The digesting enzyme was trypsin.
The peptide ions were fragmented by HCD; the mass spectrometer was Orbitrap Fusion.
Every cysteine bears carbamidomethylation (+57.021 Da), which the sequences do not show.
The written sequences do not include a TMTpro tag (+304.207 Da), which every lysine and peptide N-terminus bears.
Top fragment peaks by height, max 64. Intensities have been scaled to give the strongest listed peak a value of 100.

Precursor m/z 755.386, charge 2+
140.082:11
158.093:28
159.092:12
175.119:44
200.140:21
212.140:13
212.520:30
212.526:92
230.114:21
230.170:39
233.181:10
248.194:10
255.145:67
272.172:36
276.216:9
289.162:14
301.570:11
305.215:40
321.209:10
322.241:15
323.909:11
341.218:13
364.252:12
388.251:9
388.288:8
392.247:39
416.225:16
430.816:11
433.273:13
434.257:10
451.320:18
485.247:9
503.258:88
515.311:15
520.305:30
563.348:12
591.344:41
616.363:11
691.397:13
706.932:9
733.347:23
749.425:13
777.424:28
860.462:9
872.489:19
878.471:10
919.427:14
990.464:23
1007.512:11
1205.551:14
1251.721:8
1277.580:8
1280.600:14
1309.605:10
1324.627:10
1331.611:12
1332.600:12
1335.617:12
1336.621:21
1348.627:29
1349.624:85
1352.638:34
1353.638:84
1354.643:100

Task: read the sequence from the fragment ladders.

Given a precursor m/z of 755.386 and a charge of 2+, the neutral mass equals 1508.757 Da.

y series from the C-terminal end, starting value H2O + H+ (19.018):
y1 175.119: +156.101 = R
y2 272.172: +97.053 = P
y4 416.225: +144.053 = a gap (could be G + S, in either order)
y5 503.258: +87.033 = S
y7 733.347: +230.089 = a gap (could be E + T, or M + V, in either order)
y8 919.427: +186.080 = W
y9 990.464: +71.037 = A
How far from the last y ion to MH+? 519.30 = a gap (could be N + T, or Q + S, after taking off the terminal +304.21, in either order)

b series, N-terminal residue first, counted from a proton (1.007):
b1 392.247: +391.240 = S with the terminal +304.21
b2 520.305: +128.058 = Q
b3 591.344: +71.039 = A
b4 777.424: +186.080 = W
b5 878.471: +101.047 = T
b6 1007.512: +129.041 = E

Result: SQAWTES[gap 144.053]PR, incomplete where a mass is shown.

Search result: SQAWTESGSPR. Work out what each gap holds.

144.053: GS, 144.053 by calculation
Total: 1508.754 Da calculated, 1508.757 Da from the precursor.

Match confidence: firm, 99%
Assigned peaks: y5 = 503.258; y2-NH3 = 255.145; y1 = 175.119; b3 = 591.344; intact tag = 305.215; b1 = 392.247; y2 = 272.172; b2 = 520.305; y1-NH3 = 158.093; b4 = 777.424; y7 = 733.347; y9 = 990.464; y4 = 416.225; y8 = 919.427; a4 = 749.425; a1 = 364.252; W immonium = 159.092; a3 = 563.348; b6 = 1007.512; b5 = 878.471; b5-H2O = 860.462; y5-H2O = 485.247